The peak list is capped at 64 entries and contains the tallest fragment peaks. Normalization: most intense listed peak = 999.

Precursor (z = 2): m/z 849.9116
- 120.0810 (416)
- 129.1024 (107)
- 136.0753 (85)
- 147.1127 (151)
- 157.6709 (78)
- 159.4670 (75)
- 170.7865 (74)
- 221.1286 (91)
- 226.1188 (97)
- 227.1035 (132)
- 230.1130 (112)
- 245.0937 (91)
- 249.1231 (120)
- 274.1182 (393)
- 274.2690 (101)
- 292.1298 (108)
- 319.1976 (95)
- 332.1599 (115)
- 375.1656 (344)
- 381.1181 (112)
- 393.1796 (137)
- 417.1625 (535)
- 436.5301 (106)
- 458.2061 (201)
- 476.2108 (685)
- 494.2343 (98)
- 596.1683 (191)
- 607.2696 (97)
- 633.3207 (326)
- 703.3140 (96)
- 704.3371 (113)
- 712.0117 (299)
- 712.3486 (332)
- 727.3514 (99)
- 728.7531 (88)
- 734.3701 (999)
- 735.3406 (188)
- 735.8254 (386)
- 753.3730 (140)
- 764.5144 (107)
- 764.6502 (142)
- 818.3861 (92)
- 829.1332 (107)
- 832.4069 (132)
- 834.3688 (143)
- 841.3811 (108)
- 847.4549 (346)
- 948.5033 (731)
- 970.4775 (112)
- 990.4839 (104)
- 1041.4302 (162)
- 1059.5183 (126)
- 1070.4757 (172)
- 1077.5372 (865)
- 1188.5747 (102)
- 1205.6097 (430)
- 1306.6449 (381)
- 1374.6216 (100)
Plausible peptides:
1) (carb)-TFTTQETITNAETAK, 0.99
Mods: carbamylation on the N-terminus; Calculated mass: 1697.8108 Da; Explained intensity: 59%; Cleavages seen: 10 of 14; Source protein: Glucose-6-phosphate isomerase (GPI, P06744); Order not fixed by the main ion series: T1-F2, N10-E12, T13-A14
Peak identities: 734.3701 = y7 | 1077.5372 = y10 | 948.5033 = y9 | 476.2108 = b4-H2O | 1205.6097 = y11 | 120.0810 = imm(F) | 274.1182 = b2-H2O | 1306.6449 = y12 | 847.4549 = y8 | 375.1656 = b3-H2O | 633.3207 = y6 | 147.1127 = y1 | 834.3688 = b7-H2O | 393.1796 = b3 | 1059.5183 = y10-H2O | 249.1231 = int FT | 230.1130 = int TQ | 292.1298 = b2 | 129.1024 = y1-H2O | 1188.5747 = y11-NH3 | 494.2343 = b4 | 319.1976 = y3 | 221.1286 = int FT-CO

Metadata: The sample was sourced from Homo sapiens. Sample details: strain: U2OS; treatment: untreated; time: 0 h; extract: His10-SUMO-2 conjugate purification (denaturing). Enzyme used for proteolysis: trypsin. Fragmentation: HCD.